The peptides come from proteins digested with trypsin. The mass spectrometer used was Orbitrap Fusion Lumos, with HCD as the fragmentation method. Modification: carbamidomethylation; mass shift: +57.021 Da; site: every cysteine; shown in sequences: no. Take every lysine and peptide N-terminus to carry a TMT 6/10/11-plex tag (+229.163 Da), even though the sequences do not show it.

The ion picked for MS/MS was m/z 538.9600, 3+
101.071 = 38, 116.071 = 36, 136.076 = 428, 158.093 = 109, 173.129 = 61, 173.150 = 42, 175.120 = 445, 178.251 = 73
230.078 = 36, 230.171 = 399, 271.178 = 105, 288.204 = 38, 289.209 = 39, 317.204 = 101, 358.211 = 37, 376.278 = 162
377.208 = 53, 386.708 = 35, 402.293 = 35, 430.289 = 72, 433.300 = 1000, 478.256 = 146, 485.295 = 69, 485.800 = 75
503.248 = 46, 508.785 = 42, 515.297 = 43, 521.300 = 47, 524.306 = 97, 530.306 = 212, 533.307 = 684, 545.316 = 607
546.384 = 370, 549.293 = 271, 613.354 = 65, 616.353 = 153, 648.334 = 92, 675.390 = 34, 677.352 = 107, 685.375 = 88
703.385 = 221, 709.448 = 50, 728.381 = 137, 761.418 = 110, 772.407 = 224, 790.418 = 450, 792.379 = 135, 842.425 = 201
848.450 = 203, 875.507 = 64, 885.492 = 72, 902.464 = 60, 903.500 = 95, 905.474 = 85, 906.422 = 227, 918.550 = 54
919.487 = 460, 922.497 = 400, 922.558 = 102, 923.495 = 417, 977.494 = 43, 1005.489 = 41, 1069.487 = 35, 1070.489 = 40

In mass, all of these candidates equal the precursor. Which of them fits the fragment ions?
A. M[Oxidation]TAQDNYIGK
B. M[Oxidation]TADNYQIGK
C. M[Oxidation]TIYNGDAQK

A, i.e. M[Oxidation]TAQDNYIGK. The counts of b and y ions that match are 11 for A, 7 for B and 3 for C.

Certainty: 99%
Peak labels: 101.07 (imm(Q)); 136.08 (imm(Y)); 230.17 (whole tag); 376.28 (y(1)); 377.21 (b(1)); 433.30 (y(2)); 478.26 (b(2)); 485.30 (b(3)-CH4SO); 521.30 (a(3)); 546.38 (y(3)); 549.29 (b(3)); 613.35 (b(4)-CH4SO); 677.35 (b(4)); 709.45 (y(4)); 728.38 (b(5)-CH4SO); 792.38 (b(5)); 842.43 (b(6)-CH4SO); 906.42 (b(6)); 1005.49 (b(7)-CH4SO); 1069.49 (b(7)); 1070.49 (b(7) iso1)